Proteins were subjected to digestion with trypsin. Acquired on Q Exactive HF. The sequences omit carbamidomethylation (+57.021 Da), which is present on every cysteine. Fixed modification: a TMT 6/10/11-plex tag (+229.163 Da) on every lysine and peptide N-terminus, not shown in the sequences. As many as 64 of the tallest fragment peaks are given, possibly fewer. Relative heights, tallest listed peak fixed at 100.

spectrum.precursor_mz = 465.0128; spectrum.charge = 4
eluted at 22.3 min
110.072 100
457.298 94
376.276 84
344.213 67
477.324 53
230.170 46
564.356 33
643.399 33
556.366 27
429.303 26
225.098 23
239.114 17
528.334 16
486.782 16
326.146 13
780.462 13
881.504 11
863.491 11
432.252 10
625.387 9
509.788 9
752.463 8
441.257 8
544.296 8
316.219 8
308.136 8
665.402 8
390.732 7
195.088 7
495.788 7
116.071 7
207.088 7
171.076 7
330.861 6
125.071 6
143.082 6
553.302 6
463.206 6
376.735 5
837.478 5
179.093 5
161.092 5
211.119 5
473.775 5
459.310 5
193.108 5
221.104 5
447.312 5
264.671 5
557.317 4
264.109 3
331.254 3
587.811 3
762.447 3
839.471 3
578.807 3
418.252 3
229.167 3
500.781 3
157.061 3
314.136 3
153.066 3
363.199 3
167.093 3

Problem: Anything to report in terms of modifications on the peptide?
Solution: No, none to report.

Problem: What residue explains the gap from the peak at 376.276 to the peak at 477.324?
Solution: The residue mass of threonine (T) is 101.048, which matches the gap of 101.048.

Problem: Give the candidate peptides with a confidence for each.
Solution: NLVSHTHSSTSTK (99%)

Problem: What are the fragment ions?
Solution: 110.072 = immonium H; 457.298 = b(2); 376.276 = y(1); 344.213 = b(1); 477.324 = y(2); 230.170 = whole tag; 564.356 = y(3); 643.399 = b(4); 556.366 = b(3); 429.303 = a(2); 225.098 = int(SH); 239.114 = int(HT); 326.146 = int(SHT); 780.462 = b(5); 881.504 = b(6); 863.491 = b(6)-H2O; 432.252 = b(6)-H2O(2+); 625.387 = b(4)-H2O; 509.788 = b(7)(2+); 752.463 = a(5); 441.257 = b(6)(2+); 544.296 = b(8)-H2O(2+); 316.219 = a(1); 308.136 = int(SHT-H2O); 665.402 = y(4); 390.732 = b(5)(2+); 207.088 = int(SH-H2O); 553.302 = b(8)(2+); 463.206 = int(SHTH); 211.119 = int(HT-CO); 459.310 = y(2)-H2O; 221.104 = int(HT-H2O); 587.811 = b(9)-H2O(2+); 762.447 = b(5)-H2O; 839.471 = y(6); 500.781 = b(7)-H2O(2+)

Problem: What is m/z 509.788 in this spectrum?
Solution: The m/z 509.788 peak is b(7)(2+), meaning the first 7 residues (NLVSHTH), charge 2+.

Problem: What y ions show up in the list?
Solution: y1, y2, y3, y4 and y6.

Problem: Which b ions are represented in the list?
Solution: b1, b2, b3, b4, b5, b6, b7 and b8.

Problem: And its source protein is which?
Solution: Perilipin-4 (Plin4, O88492), residues 34 to 46.